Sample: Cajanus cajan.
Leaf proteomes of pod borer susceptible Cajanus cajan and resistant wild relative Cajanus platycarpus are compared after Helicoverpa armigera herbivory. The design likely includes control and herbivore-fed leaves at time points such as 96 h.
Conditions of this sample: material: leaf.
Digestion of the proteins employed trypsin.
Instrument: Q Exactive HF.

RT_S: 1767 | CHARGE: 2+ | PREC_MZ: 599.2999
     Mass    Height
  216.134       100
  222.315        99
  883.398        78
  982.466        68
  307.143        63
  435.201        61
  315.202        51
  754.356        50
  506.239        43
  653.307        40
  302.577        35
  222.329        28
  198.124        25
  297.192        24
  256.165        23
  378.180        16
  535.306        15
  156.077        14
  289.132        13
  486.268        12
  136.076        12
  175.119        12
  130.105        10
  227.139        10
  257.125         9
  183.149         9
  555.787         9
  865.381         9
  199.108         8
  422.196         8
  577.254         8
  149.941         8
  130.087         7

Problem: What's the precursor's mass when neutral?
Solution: Mass (neutral) 1196.585 Da, computed as (m/z − 1.00728) × 2.

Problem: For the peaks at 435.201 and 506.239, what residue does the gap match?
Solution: Observed difference: 71.038. Matching residue: alanine (A). Residue mass: 71.037.

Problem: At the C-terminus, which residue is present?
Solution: K, lysine.

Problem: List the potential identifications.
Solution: {"SKVETFAGAC[Carbamidomethyl]K": 0.99}

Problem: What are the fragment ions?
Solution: b_2 (216.134), y_8 (883.398), y_9 (982.466), y_2 (307.143), y_4 (435.201), b_3 (315.202), y_7 (754.356), y_5 (506.239), y_6 (653.307), b_2-18 (198.124), b_3-18 (297.192), y_3 (378.180), y_2-18 (289.132), y_10(2+) (555.787), y_8-18 (865.381), b_2-17 (199.108), y_1-17 (130.087)

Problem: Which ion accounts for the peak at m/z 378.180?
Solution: Identity of m/z 378.180: y_3 - the last 3 residues (ACK), charge 1+.

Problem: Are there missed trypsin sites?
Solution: The missed-cleavage count is 1, with no cut after K2.

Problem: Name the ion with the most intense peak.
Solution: m/z 216.134 = b_2; the first 2 residues (SK), charge 1+.